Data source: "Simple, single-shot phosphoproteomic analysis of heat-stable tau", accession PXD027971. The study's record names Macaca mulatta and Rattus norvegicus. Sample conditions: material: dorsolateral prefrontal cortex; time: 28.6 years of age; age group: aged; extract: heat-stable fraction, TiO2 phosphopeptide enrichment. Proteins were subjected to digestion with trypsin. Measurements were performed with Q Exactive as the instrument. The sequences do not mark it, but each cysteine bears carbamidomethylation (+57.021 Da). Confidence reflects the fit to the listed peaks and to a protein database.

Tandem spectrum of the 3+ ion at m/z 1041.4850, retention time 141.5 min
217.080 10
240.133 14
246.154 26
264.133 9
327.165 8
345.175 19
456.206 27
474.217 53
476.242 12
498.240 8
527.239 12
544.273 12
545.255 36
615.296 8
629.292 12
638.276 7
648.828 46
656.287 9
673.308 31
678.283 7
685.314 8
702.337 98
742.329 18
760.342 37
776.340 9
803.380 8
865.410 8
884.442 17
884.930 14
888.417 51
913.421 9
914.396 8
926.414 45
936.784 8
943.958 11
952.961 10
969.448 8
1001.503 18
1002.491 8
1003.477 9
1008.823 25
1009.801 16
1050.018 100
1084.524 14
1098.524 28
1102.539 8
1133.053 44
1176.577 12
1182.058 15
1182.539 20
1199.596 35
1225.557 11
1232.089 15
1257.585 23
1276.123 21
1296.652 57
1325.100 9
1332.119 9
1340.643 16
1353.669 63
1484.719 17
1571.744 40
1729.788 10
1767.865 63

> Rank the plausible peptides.
SEKEAQSPS(ph)PPHPVSMGPPTLWPETEAR, probability 99%

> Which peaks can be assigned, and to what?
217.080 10 b2
240.133 14 unknown
246.154 26 y2
264.133 9 unknown
327.165 8 b3-H2O
345.175 19 b3
456.206 27 b4-H2O
474.217 53 b4
476.242 12 y4
498.240 8 unknown
527.239 12 b5-H2O
544.273 12 unknown
545.255 36 b5
615.296 8 unknown
629.292 12 b12-H3PO4²⁺
638.276 7 unknown
648.828 46 y11²⁺
656.287 9 b6-NH3
673.308 31 b6
678.283 7 b12²⁺
685.314 8 y6-NH3
702.337 98 y6
742.329 18 b7-H2O
760.342 37 b7
776.340 9 b14²⁺
803.380 8 unknown
865.410 8 unknown
884.442 17 y16²⁺
884.930 14 unknown
888.417 51 y7
913.421 9 b18-H3PO4²⁺
914.396 8 unknown
926.414 45 b9-H3PO4
936.784 8 unknown
943.958 11 y17-H2O²⁺
952.961 10 y17²⁺
969.448 8 y26³⁺
1001.503 18 y8
1002.491 8 unknown
1003.477 9 unknown
1008.823 25 p-H3PO4³⁺
1009.801 16 unknown
1050.018 100 y19²⁺
1084.524 14 y9-H2O
1098.524 28 unknown
1102.539 8 y9
1133.053 44 y21-H3PO4²⁺
1176.577 12 y22-H3PO4²⁺
1182.058 15 unknown
1182.539 20 unknown
1199.596 35 y10
1225.557 11 y22²⁺
1232.089 15 unknown
1257.585 23 b12-H3PO4
1276.123 21 y24-H3PO4²⁺
1296.652 57 y11
1325.100 9 y24²⁺
1332.119 9 unknown
1340.643 16 y25-H3PO4²⁺
1353.669 63 y12
1484.719 17 y13
1571.744 40 y14
1729.788 10 unknown
1767.865 63 y16